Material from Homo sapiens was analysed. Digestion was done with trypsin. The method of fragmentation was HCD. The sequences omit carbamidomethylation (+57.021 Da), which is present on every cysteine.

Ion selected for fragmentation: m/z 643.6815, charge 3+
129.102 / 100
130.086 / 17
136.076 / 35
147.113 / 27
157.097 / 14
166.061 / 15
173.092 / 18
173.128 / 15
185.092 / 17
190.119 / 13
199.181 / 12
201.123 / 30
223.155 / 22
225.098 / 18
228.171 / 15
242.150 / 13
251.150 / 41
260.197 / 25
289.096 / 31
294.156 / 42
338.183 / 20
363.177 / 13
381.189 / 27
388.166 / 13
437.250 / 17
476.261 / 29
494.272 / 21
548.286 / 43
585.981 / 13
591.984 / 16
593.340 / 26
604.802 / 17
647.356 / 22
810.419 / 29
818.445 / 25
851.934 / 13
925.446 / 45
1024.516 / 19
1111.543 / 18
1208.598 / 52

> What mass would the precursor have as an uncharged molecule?
1928.023 Da. Working: subtract the proton mass 1.00728 from the m/z, then multiply by 3.

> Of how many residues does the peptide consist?
16 amino acid residues.

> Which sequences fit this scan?
[+43.0058]-LHSLVKPSVDYVCQLK (confidence 0.99)

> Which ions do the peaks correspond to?
y1 = 147.113, y2 = 260.197, y4 = 548.286, y5 = 647.356, y6 = 810.419, y7 = 925.446, y8 = 1024.516, y9 = 1111.543, y10 = 1208.598, y10++ = 604.802, y14++ = 818.445, b1 = 157.097, b2 = 294.156, b3 = 381.189, b4 = 494.272, b5 = 593.340, y1-NH3 = 130.086, b3-H2O = 363.177, b4-H2O = 476.261, a1 = 129.102, internal SL-CO = 173.128, internal PS = 185.092, internal SL = 201.123, internal HS = 225.098, internal VK = 228.171, internal QL = 242.150, internal CQ = 289.096, internal HSL = 338.183, internal VCQ = 388.166, internal HSLV = 437.250, Imm-Y = 136.076

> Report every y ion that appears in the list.
y1, y2, y4, y5, y6, y7, y8, y9, y10 and y14.

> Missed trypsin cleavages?
Zero missed sites.

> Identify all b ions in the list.
b1, b2, b3, b4 and b5.

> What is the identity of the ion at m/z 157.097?
m/z 157.097 = b1; the first residue (L), charge 1+.